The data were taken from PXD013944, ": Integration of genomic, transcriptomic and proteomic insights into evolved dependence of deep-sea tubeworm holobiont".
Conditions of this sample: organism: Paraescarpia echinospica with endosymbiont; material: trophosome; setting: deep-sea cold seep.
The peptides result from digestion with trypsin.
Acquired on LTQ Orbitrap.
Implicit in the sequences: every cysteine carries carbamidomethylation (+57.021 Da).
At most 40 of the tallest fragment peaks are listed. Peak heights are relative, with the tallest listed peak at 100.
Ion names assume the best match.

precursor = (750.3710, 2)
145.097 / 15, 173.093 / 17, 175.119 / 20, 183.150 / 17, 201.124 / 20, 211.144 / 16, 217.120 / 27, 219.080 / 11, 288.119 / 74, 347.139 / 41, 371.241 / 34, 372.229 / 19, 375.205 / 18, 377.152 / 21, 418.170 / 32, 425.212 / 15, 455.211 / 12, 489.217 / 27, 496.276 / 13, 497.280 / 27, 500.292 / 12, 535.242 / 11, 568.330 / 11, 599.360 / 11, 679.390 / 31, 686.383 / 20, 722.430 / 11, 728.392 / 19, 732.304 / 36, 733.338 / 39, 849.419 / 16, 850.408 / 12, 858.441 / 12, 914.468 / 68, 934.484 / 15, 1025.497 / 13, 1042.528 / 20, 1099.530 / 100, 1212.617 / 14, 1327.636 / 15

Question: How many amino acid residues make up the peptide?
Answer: Its length is 14 residues.

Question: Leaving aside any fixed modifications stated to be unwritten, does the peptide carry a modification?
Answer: Nope.

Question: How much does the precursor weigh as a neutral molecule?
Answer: 1498.727 Da; that is (m/z − 1.00728) times 2.

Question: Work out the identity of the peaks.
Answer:
m/z 145.097: a2
m/z 173.093: b2
m/z 175.119: y1
m/z 288.119: b3
m/z 371.241: y3
m/z 455.211: internal EVEP
m/z 500.292: y4
m/z 599.360: y5
m/z 728.392: y6
m/z 914.468: y8
m/z 1025.497: y9-NH3
m/z 1042.528: y9
m/z 1099.530: y10
m/z 1212.617: y11
m/z 1327.636: y12

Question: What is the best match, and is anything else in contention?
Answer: TADIGQGEEVEPVR
Confidence: 0.99

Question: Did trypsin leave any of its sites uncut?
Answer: There are none.